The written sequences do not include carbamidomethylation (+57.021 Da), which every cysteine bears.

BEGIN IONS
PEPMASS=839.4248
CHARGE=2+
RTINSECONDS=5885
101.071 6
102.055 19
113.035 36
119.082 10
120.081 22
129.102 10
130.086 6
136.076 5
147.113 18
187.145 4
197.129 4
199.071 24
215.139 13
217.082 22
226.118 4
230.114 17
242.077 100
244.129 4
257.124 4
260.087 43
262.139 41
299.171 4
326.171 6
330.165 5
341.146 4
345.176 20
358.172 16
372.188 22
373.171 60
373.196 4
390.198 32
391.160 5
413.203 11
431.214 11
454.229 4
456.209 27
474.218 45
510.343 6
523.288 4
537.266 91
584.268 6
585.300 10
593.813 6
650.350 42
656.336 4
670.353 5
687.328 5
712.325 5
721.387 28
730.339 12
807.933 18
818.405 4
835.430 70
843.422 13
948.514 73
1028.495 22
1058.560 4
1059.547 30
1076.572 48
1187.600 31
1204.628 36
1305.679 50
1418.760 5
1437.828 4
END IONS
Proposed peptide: [+43.0058]-SELTQQLNALFQDK (prob. 0.99)
Modifications: carbamylation on the N-terminus
Molecular formula: C72H116N20O26
Mass error: -1.1 ppm
Backbone bonds with an ion: 12 of 13
Fragment annotation:
| m/z | ion |
|---|---|
| 101.071 | imm. Q |
| 102.055 | imm. E |
| 120.081 | imm. F |
| 129.102 | y1-H2O+ |
| 130.086 | y1-NH3+ |
| 147.113 | y1+ |
| 187.145 | LT-CO internal |
| 197.129 | LT-H2O internal |
| 215.139 | LT internal |
| 230.114 | TQ internal |
| 242.077 | b2-H2O+ |
| 244.129 | y2-H2O+ |
| 257.124 | QQ internal |
| 260.087 | b2+ |
| 262.139 | y2+ |
| 299.171 | LNA internal |
| 345.176 | a3+ |
| 358.172 | TQQ internal |
| 372.188 | y3-H2O+ |
| 373.171 | b3+ |
| 390.198 | y3+ |
| 391.160 | FQD internal |
| 456.209 | b4-H2O+ |
| 474.218 | b4+ |
| 537.266 | y4+ |
| 584.268 | b5-H2O+ |
| 593.813 | y10-H2O++ |
| 650.350 | y5+ |
| 712.325 | b6-H2O+ |
| 721.387 | y6+ |
| 730.339 | b6+ |
| 818.405 | y7-NH3+ |
| 835.430 | y7+ |
| 843.422 | b7+ |
| 948.514 | y8+ |
| 1028.495 | b9+ |
| 1058.560 | y9-H2O+ |
| 1059.547 | y9-NH3+ |
| 1076.572 | y9+ |
| 1187.600 | y10-NH3+ |
| 1204.628 | y10+ |
| 1305.679 | y11+ |
| 1418.760 | y12+ |

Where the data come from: The biological source of the sample is Homo sapiens. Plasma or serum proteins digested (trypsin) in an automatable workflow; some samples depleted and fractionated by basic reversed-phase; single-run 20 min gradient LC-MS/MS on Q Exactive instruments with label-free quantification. Recorded for this sample: extract: depleted plasma, basic reversed-phase peptide fraction; fraction: 5. Cleavage enzyme: trypsin. These are HCD spectra.